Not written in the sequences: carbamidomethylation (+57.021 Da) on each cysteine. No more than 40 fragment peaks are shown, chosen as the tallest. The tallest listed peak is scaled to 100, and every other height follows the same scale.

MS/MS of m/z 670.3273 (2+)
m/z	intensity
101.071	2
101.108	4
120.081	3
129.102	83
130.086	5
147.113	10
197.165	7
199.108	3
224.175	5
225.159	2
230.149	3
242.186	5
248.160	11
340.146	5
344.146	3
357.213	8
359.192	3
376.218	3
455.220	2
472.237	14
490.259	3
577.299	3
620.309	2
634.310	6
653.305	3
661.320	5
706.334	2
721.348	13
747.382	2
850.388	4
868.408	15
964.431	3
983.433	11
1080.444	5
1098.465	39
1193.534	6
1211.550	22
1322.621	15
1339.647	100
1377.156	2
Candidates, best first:
- KLDDFSGSNQTK, secure, 99%
Mass error: -1.1 ppm
Intensity explained: 91%
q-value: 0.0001
From protein: Thioredoxin (txna, Q7ZUI4)
Location: 87-98
Fragment matches:
101.071	2	immonium Q
101.108	4	a1
120.081	3	immonium F
129.102	83	y1-H2O
130.086	5	y1-NH3
147.113	10	y1
197.165	7	unknown
199.108	3	unknown
224.175	5	b2-H2O
225.159	2	b2-NH3
230.149	3	y2-H2O
242.186	5	b2
248.160	11	y2
340.146	5	unknown
344.146	3	internal LDD
357.213	8	b3
359.192	3	y3-NH3
376.218	3	y3
455.220	2	b4-NH3
472.237	14	b4
490.259	3	y4
577.299	3	y5
620.309	2	unknown
634.310	6	y6
653.305	3	unknown
661.320	5	precursor-H2O++
706.334	2	b6
721.348	13	y7
747.382	2	unknown
850.388	4	b8
868.408	15	y8
964.431	3	b9
983.433	11	y9
1080.444	5	y10-H2O
1098.465	39	y10
1193.534	6	b11
1211.550	22	y11
1322.621	15	unknown
1339.647	100	precursor
1377.156	2	unknown

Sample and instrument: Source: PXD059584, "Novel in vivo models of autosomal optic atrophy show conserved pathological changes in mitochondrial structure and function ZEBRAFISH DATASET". Species of origin: Danio rerio. Enzymatic digestion was performed using trypsin. Acquisition was done on Q Exactive. Processing: isotope clusters collapsed and converted to charge 1; other peaks left as measured.